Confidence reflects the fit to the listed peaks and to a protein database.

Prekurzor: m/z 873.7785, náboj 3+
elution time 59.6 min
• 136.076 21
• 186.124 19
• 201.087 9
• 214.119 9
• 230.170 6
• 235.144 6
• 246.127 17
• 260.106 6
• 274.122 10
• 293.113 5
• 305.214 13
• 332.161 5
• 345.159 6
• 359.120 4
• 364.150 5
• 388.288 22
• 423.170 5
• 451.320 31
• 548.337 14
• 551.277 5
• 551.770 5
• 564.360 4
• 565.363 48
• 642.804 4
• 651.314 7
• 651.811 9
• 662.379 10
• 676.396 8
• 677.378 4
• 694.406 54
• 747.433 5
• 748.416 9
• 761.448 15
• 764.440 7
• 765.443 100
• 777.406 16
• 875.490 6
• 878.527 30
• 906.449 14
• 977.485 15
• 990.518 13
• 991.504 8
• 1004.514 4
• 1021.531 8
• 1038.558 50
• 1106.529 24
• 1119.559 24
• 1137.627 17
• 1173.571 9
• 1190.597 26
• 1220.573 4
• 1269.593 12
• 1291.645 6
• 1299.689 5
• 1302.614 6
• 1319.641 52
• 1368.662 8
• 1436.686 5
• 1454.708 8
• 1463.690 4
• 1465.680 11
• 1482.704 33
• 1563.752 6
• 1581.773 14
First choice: NVDK(tmtpro)NDEAEYVC(cam)IAENK(tmtpro) (confidence 0.99)
Modifications: a TMTpro tag on K4, carbamidomethylation on C12 and a TMTpro tag on K17 | Formula: C99[13C]14H181N25[15N]4O39S | Theoretical neutral mass: 2618.3143 Da | Mass error: -0.3 ppm | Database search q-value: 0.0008 | Protein's organism: Rattus norvegicus | Residues the ladder does not order: N1-V2, D3-K4
Ions assigned:
136.076  imm. Y
186.124  a2+
201.087  int(EA)
214.119  b2+
246.127  int(C(cam)I-CO)
260.106  int(VC(cam))
274.122  int(C(cam)I)
293.113  int(EY)
305.214  intact tag
345.159  int(C(cam)IA)
359.120  int(NDE)
364.150  int(AEY)
423.170  int(YVC(cam))
451.320  y1+
548.337  y2-NH3+
551.277  b7-H2O++
551.770  b7-NH3++
565.363  y2+
651.314  b9-H2O++
651.811  b9-NH3++
662.379  int(DK(tmtpro)N)
676.396  y3-H2O+
677.378  y3-NH3+
694.406  y3+
747.433  y4-H2O+
748.416  y4-NH3+
761.448  b4+
765.443  y4+
777.406  int(DK(tmtpro)ND)
875.490  b5+
878.527  y5+
990.518  b6+
1021.531  y6-NH3+
1038.558  y6+
1119.559  b7+
1137.627  y7+
1173.571  b8-NH3+
1190.597  b8+
1291.645  a9+
1302.614  b9-NH3+
1319.641  b9+
1454.708  a10+
1465.680  b10-NH3+
1482.704  b10+
1563.752  b11-H2O+
1581.773  b11+

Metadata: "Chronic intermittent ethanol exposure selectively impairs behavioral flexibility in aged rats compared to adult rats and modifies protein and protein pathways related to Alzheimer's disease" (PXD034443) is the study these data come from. Organism: Rattus norvegicus. Hippocampus homogenized in 8 M urea/HEPES by sonication, reduced with TCEP, alkylated with iodoacetamide, trypsin digested; TMTpro labelled, fractionated, phosphopeptides enriched for phospho runs; analysed on Q Exactive HF. Experimental condition: material: hippocampus; time: young adult (8 weeks old at start); tmt mix: ethanol gavage and water gavage rats; fraction: 10. Proteins were digested with trypsin. Recorded on Q Exactive HF.